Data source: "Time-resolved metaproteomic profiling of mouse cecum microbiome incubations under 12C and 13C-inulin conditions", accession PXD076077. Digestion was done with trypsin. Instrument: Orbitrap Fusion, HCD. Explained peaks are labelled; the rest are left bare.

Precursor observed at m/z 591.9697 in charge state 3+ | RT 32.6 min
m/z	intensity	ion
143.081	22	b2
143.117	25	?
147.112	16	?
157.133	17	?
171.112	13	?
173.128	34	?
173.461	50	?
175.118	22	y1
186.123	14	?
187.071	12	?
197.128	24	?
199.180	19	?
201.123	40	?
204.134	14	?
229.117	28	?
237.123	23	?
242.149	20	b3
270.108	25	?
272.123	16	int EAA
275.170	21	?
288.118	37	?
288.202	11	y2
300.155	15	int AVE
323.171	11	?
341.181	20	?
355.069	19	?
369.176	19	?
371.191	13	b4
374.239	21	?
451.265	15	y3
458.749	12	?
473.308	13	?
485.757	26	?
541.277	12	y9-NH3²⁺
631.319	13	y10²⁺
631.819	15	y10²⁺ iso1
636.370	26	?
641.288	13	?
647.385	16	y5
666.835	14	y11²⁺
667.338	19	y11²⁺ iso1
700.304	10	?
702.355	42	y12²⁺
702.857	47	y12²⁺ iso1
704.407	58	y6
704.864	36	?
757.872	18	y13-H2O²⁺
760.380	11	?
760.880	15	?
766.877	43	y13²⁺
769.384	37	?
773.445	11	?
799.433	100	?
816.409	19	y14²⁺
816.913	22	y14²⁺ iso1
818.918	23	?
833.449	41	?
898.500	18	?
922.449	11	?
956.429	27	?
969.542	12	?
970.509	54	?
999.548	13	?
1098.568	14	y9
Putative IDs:
1) AAVEAAYEHQGPVYLR [confident, 99%]
Mods: none
Chemical formula: C80H120N22O24
Calculated mass: 1772.8846 Da
Mass error: +1.5 ppm
Explained intensity: 33%
Observed mass: 1772.887 Da